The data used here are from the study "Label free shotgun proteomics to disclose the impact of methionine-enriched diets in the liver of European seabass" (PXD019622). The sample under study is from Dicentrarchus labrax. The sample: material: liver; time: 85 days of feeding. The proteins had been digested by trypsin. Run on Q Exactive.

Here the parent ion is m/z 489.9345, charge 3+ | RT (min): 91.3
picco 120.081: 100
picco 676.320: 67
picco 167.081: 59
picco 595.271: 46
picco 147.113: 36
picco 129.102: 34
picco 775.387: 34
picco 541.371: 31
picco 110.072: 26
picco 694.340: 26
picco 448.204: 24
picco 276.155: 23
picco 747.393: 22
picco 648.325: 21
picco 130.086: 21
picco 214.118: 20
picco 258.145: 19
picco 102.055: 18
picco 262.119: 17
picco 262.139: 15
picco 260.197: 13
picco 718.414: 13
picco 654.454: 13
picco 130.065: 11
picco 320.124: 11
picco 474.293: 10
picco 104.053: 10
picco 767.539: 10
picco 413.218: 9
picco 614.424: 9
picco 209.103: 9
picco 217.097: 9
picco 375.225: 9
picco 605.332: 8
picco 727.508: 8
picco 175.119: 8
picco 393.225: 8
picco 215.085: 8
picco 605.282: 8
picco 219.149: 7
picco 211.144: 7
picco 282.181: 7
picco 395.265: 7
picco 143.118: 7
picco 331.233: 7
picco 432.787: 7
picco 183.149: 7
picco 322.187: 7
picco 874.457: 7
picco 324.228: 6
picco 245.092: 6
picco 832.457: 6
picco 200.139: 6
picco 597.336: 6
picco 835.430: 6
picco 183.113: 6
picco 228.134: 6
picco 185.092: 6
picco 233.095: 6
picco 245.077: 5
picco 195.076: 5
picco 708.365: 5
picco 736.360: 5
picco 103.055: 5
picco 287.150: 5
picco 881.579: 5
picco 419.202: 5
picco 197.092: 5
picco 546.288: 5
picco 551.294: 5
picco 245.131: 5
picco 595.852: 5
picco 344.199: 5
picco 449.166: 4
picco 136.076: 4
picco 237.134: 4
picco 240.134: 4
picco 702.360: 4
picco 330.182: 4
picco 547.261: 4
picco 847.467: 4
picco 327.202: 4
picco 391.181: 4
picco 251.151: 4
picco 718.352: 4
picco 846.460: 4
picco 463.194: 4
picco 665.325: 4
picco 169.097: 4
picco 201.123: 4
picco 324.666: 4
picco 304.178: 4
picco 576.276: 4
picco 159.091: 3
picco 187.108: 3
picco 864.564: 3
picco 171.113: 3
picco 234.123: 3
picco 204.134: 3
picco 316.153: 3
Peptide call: EMEDVHLAAVILK
ID confidence: 0.90
PTMs: none; Calculated mass: 1466.7803 Da; Mass error: +0.9 ppm; Bond coverage: 5 of 12
Peak annotations:
| m/z | ion |
|---|---|
| 147.11 | y_1 |
| 129.10 | y_1-H2O |
| 110.07 | H immonium |
| 130.09 | y_1-NH3 |
| 102.06 | a_1 |
| 260.20 | y_2 |
| 104.05 | M immonium |
| 614.42 | y_6 |
| 727.51 | y_7 |
| 432.79 | y_8 2+ |
| 233.10 | a_2 |
| 864.56 | y_8 |
Apparently also in the isolation window: FRDWAVVFGDEK, charge 3, m/z 490.25; its peaks: y_2 276.16, b_2 304.18, y_3 391.18, b_3 419.20, y_4 448.20, y_5 595.27, b_4 605.28, b_5 676.32, y_6 694.34, b_6 775.39, b_7 874.46